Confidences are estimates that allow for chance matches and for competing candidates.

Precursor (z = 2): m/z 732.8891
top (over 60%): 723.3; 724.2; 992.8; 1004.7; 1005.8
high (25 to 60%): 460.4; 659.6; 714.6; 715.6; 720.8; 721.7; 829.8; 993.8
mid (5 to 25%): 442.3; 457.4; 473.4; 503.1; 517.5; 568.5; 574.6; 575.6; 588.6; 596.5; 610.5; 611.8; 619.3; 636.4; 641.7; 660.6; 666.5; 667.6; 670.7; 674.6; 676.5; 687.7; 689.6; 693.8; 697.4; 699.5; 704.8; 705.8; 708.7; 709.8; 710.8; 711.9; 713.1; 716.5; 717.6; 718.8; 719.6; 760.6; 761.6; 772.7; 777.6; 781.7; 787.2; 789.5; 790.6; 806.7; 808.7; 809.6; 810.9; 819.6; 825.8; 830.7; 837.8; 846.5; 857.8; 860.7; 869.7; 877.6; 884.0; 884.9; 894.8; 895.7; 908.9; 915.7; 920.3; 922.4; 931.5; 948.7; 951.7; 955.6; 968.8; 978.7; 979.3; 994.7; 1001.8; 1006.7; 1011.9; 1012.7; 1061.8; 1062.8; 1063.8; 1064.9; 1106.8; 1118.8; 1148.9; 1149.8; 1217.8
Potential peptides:
#1 ANDTAYGLAAGIVTK (firm, 99%)
Mods: none; Chemical formula: C64H105N17O22; Mass error: +1.1 ppm; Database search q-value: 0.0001; Precursor neutral mass: 1463.764 Da; Residues whose order the peaks leave open: A1-T4, G11-I12, T14-K15
Fragment ions:
| m/z | ion |
|---|---|
| 992.8 | y10 |
| 829.8 | y9 |
| 993.8 | y10 isotope |
| 659.6 | y7 |
| 588.6 | y6 |
| 1063.8 | y11 |
| 517.5 | y5 |
| 636.4 | b6 |
| 660.6 | y7 isotope |
| 948.7 | b10 |
| 473.4 | b5 |
| 1118.8 | b12 |
| 789.5 | b8-NH3 |
| 830.7 | y9 isotope |
| 619.3 | b6-NH3 |
| 877.6 | b9 |
| 1217.8 | b13 |
| 772.7 | y8 |
| 1064.9 | y11 isotope |

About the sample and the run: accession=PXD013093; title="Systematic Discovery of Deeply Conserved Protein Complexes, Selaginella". Sample species: Selaginella moellendorffii. Experimental condition: run type: fraction series; material: green tissue; extract: native protein extract, size exclusion chromatography; fraction: SEC fraction 20. Digestion: trypsin. Which instrument? Orbitrap Fusion Lumos. Fragments were measured at unit resolution, so match them within 0.5 m/z.